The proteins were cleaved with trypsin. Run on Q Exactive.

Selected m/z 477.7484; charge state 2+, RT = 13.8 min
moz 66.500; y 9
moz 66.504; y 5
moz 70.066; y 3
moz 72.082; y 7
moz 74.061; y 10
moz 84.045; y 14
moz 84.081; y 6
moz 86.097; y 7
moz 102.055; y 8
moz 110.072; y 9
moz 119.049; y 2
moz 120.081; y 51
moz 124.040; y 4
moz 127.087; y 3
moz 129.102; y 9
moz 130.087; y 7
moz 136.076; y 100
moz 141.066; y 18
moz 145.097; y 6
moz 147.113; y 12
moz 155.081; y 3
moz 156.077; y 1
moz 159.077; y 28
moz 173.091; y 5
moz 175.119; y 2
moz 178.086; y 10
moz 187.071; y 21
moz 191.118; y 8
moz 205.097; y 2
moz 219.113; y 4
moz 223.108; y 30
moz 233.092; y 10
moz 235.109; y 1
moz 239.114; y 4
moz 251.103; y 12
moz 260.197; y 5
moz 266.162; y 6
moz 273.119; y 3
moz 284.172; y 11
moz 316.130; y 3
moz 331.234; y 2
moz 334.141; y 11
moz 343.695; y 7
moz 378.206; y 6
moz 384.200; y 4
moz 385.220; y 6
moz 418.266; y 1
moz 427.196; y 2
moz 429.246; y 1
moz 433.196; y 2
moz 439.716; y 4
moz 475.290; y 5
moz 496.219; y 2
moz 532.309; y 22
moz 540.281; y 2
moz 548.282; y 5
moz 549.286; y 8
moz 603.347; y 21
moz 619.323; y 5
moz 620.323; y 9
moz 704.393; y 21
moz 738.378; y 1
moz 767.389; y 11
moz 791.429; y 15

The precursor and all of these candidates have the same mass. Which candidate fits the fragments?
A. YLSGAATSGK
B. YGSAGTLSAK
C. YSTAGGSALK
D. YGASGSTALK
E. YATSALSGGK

Choice C, YSTAGGSALK. Count the b and y ions that match: 2 for A, 3 for B, 10 for C, 4 for D and 4 for E.

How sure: 0.99
Ion assignments: {"147.113": "y1", "260.197": "y2", "331.234": "y3", "418.266": "y4", "475.290": "y5", "532.309": "y6", "603.347": "y7", "704.393": "y8", "791.429": "y9", "251.103": "b2", "129.102": "y1-H2O", "130.087": "y1-NH3", "343.695": "y8-H2O++", "233.092": "b2-H2O", "334.141": "b3-H2O", "223.108": "a2", "141.066": "SA-H2O internal", "145.097": "TA-CO internal", "155.081": "TA-H2O internal", "159.077": "SA internal", "173.091": "TA internal", "273.119": "AGGS internal", "74.061": "imm. T", "84.081": "imm. K-NH3", "86.097": "imm. L/I", "136.076": "imm. Y"}